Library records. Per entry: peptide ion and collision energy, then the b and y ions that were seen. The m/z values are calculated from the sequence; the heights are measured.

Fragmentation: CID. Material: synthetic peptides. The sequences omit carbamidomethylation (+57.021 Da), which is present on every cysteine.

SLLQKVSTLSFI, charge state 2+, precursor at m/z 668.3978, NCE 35
201.123	40 b2
279.170	246 y2
314.207	96 b3
335.218	4 b6(2+)
366.202	323 y3
429.258	15 b8(2+)
442.266	129 b4
479.286	120 y4
485.800	28 b9(2+)
511.798	93 y9(2+)
529.316	129 b10(2+)
568.340	524 y10(2+)
570.361	194 b5
580.334	340 y5
602.850	421 b11(2+)
756.461	416 b7
766.435	118 y7
857.509	178 b8
894.529	208 y8
970.593	1000 b9
1022.588	230 y9
1057.625	400 b10
1135.672	72 y10
1204.694	53 b11
1248.756	1 y11

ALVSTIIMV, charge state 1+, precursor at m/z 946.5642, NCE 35
284.197	23 b3
362.211	9 y3
472.277	43 b5
475.295	3 y4
576.343	27 y5
585.361	564 b6
663.375	37 y6
698.445	924 b7
762.443	20 y7
829.485	1000 b8
875.527	12 y8

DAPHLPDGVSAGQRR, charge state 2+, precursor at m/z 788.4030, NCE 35
284.124	2 b3
331.220	1 y2
373.677	2 b7(2+)
387.222	1 y7(2+)
402.188	2 b8(2+)
415.733	12 y8(2+)
421.183	27 b4
459.279	1 y3
473.247	6 y9(2+)
495.238	2 b10(2+)
516.300	6 y4
521.773	10 y10(2+)
534.267	101 b5
559.267	6 b12(2+)
578.315	46 y11(2+)
587.337	8 y5
623.297	5 b13(2+)
631.320	64 b6
646.845	80 y12(2+)
674.369	47 y6
695.371	109 y13(2+)
701.347	11 b14(2+)
730.889	1000 y14(2+)
746.347	164 b7
773.438	11 y7
803.368	2 b8
830.459	296 y8
902.437	14 b9
945.486	6 y9
989.469	4 b10
1042.539	28 y10
1060.506	2 b11
1117.527	3 b12
1155.623	7 y11
1245.586	2 b13
1292.682	1 y12
1401.687	25 b14

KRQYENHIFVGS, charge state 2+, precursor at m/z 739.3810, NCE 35
262.140	6 y3
285.203	6 b2
387.201	3 y7(2+)
409.208	52 y4
410.209	4 b6(2+)
413.262	6 b3
478.738	28 b7(2+)
522.292	29 y5
533.254	1 y9(2+)
535.281	249 b8(2+)
576.325	28 b4
597.283	10 y10(2+)
608.815	545 b9(2+)
658.349	1000 b10(2+)
659.351	69 y6
675.333	71 y11(2+)
686.860	343 b11(2+)
705.368	77 b5
773.394	24 y7
819.411	48 b6
902.437	6 y8
956.470	75 b7
1065.500	11 y9
1069.554	254 b8
1193.559	8 y10
1216.622	17 b9
1315.691	2 b10
1349.660	3 y11

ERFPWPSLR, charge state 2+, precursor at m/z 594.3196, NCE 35
175.119	44 y1
236.648	1 y4(2+)
286.151	133 b2
288.203	14 y2
329.687	6 y5(2+)
375.235	10 y3
378.214	19 y6(2+)
407.206	7 b6(2+)
433.219	58 b3
450.722	10 b7(2+)
451.748	33 y7(2+)
472.288	216 y4
507.264	10 b8(2+)
529.798	1000 y8(2+)
530.272	1000 b4
658.367	35 y5
716.352	144 b5
755.420	309 y6
813.404	10 b6
900.436	32 b7
902.488	274 y7
1013.520	105 b8

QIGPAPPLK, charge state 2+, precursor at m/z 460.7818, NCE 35
147.113	110 y1
242.150	143 b2
260.197	29 y2
263.173	14 y5(2+)
299.171	36 b3
311.700	143 y6(2+)
340.211	317 y7(2+)
357.250	55 y3
396.224	30 b4
396.753	67 y8(2+)
454.302	1000 y4
467.261	13 b5
525.340	75 y5
564.314	21 b6
622.392	86 y6
661.367	16 b7
679.414	403 y7
774.451	85 b8
792.498	32 y8

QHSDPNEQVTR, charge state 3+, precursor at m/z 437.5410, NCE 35
175.119	78 y1
177.082	7 b3(2+)
188.121	11 y3(2+)
252.150	100 y4(2+)
266.125	7 b2
276.167	782 y2
283.122	22 b5(2+)
316.672	114 y5(2+)
340.143	186 b6(2+)
353.157	32 b3
373.693	131 y6(2+)
375.235	730 y3
404.665	1000 b7(2+)
422.220	983 y7(2+)
468.184	631 b4
479.733	63 y8(2+)
503.294	579 y4
518.228	836 b9(2+)
523.249	57 y9(2+)
565.237	31 b5
568.752	177 b10(2+)
632.336	155 y5
679.279	73 b6
746.379	12 y6
808.322	56 b7
936.381	4 b8
958.459	5 y8

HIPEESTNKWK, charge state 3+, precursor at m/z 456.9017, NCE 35
147.113	16 y1
167.100	1 y2(2+)
231.147	3 y3(2+)
239.126	3 b4(2+)
251.150	402 b2
288.169	14 y4(2+)
303.648	16 b5(2+)
333.192	51 y2
338.692	59 y5(2+)
347.164	12 b6(2+)
348.203	9 b3
382.208	312 y6(2+)
397.688	4 b7(2+)
446.730	228 y7(2+)
461.287	6 y3
477.246	130 b4
511.251	12 y8(2+)
559.777	1000 y9(2+)
575.330	76 y4
606.288	151 b5
611.796	35 b10(2+)
616.320	211 y10(2+)
676.378	74 y5
693.320	24 b6
763.410	52 y6
794.368	7 b7
892.452	33 y7
908.411	6 b8
1021.495	8 y8
1036.506	10 b9
1118.548	1 y9

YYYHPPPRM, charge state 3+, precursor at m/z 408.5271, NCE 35
150.058	15 y1
202.110	1 y3(2+)
250.636	24 y4(2+)
299.163	1000 y5(2+)
306.159	4 y2
314.132	43 b4(2+)
327.134	153 b2
367.692	132 y6(2+)
403.212	13 y3
449.224	871 y7(2+)
490.197	28 b3
500.265	56 y4
530.755	565 y8(2+)
537.761	22 b8(2+)
597.318	502 y5
627.256	76 b4
724.309	1 b5
734.377	3 y6
897.440	1 y7
918.414	1 b7

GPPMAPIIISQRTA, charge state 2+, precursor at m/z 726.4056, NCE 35
252.134	17 b3
347.204	17 y3
383.175	41 b4
451.277	9 y8(2+)
454.212	386 b5
475.262	37 y4
499.803	11 y9(2+)
535.322	14 y10(2+)
551.265	14 b6
562.294	191 y5
600.842	8 y11(2+)
631.358	87 b12(2+)
649.368	150 y12(2+)
664.349	72 b7
675.378	127 y6
681.882	57 b13(2+)
697.895	74 y13(2+)
777.433	103 b8
788.462	88 y7
890.517	155 b9
901.547	21 y8
977.549	29 b10
998.599	1000 y9
1069.636	149 y10
1105.607	23 b11
1200.677	41 y11
1261.708	2 b12
1297.730	181 y12

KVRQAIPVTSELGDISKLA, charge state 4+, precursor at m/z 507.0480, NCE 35
166.121	1 y3(2+)
171.448	2 b4(3+)
195.127	1 b5(3+)
203.139	23 y2
209.637	1 y4(2+)
228.171	2 b2
265.173	1 b7(3+)
266.179	14 y5(2+)
292.187	1 b5(2+)
298.196	4 b8(3+)
323.692	14 y6(2+)
331.234	31 y3
348.729	23 b6(2+)
352.203	29 y7(2+)
360.889	2 b10(3+)
384.272	2 b3
397.256	4 b7(2+)
403.903	18 b11(3+)
408.745	32 y8(2+)
418.266	118 y4
441.598	57 b12(3+)
446.790	13 b8(2+)
460.605	155 b13(3+)
473.266	8 y9(2+)
497.314	6 b9(2+)
498.947	29 b14(3+)
512.330	1 b4
516.782	2 y10(2+)
531.350	48 y5
536.642	84 b15(3+)
540.830	16 b10(2+)
565.653	49 b16(3+)
567.306	8 y11(2+)
583.367	4 b5
605.351	331 b11(2+)
646.377	1000 y6
661.893	93 b12(2+)
665.367	2 y13(2+)
690.404	43 b13(2+)
696.452	6 b6
703.398	120 y7
747.917	183 b14(2+)
757.427	1 y15(2+)
793.504	1 b7
804.459	52 b15(2+)
816.483	5 y8
821.457	1 y16(2+)
847.975	99 b16(2+)
892.573	1 b8
899.507	2 y17(2+)
912.023	109 b17(2+)
945.525	1 y9
993.620	1 b9
1032.557	1 y10

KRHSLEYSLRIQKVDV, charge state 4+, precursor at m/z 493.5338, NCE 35
141.426	1 b3(3+)
208.131	11 b5(3+)
211.635	45 b3(2+)
230.642	3 y4(2+)
233.113	114 y2
251.145	19 b6(3+)
255.151	34 b4(2+)
285.203	38 b2
286.512	8 y7(3+)
305.500	6 b7(3+)
311.693	225 b5(2+)
324.206	2 y8(3+)
332.182	19 y3
351.213	9 y6(2+)
353.217	40 y9(3+)
372.205	10 b9(3+)
376.214	213 b6(2+)
407.571	55 y10(3+)
422.262	103 b3
424.239	58 b10(3+)
429.264	41 y7(2+)
450.586	30 y11(3+)
457.746	238 b7(2+)
460.277	595 y4
461.933	43 b11(3+)
488.280	9 y12(3+)
501.262	27 b8(2+)
504.620	84 b12(3+)
509.294	22 b4
517.291	24 y13(3+)
529.322	186 y9(2+)
547.318	148 b13(3+)
557.804	25 b9(2+)
562.977	158 y14(3+)
580.341	466 b14(3+)
588.335	37 y5
610.854	472 y10(2+)
615.011	124 y15(3+)
622.378	40 b5
635.854	20 b10(2+)
675.375	1000 y11(2+)
692.396	25 b11(2+)
701.419	14 y6
731.917	109 y12(2+)
751.421	33 b6
756.426	146 b12(2+)
775.433	56 y13(2+)
820.473	104 b13(2+)
857.520	7 y7
914.484	3 b7
927.521	1 b15(2+)
970.604	6 y8
1001.516	3 b8
1057.636	6 y9
1220.700	1 y10

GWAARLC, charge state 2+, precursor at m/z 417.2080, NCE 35
179.048	47 y1
244.108	578 b2
260.139	2 y4(2+)
292.133	59 y2
295.658	19 y5(2+)
315.145	142 b3
328.187	7 b6(2+)
386.182	38 b4
388.697	63 y6(2+)
448.234	60 y3
519.271	321 y4
542.283	55 b5
590.308	1000 y5
655.367	73 b6
776.387	1 y6